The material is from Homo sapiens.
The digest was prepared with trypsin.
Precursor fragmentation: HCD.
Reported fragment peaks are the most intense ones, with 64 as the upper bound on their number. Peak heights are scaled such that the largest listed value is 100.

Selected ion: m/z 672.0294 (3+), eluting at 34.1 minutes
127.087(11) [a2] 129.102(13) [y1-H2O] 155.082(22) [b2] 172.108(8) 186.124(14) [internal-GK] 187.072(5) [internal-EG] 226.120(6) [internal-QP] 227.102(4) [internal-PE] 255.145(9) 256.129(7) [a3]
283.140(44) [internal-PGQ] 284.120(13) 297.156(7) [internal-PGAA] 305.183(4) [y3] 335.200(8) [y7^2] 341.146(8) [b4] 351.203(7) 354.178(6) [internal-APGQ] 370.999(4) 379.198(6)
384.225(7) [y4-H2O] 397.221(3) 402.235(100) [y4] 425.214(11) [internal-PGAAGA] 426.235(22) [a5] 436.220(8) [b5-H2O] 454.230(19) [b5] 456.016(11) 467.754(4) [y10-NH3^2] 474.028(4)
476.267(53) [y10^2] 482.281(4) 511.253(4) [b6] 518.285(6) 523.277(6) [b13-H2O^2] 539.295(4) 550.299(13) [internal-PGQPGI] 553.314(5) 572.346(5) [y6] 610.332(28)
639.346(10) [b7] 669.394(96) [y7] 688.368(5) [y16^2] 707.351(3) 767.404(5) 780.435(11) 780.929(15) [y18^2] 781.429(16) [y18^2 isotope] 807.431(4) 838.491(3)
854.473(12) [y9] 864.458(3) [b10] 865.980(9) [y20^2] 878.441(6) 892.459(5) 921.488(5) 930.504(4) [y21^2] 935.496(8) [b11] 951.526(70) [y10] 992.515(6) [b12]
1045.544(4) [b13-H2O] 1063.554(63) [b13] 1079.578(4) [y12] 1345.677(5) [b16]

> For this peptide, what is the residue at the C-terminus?
The residue is lysine (K).

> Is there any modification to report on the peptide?
No, none.

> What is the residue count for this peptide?
23 residues long.

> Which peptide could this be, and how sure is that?
GPEGIGKPGAAGAPGQPGIPGTK (very strong)

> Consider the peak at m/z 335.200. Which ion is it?
Peak m/z 335.200 -> y7^2: the last 7 residues (PGIPGTK), charge 2+.

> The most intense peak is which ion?
The signal at m/z 402.235 is annotated y4: the last 4 residues (PGTK), charge 1+.

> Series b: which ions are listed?
b2, b4, b5, b6, b7, b10, b11, b12, b13 and b16.

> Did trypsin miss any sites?
None were missed.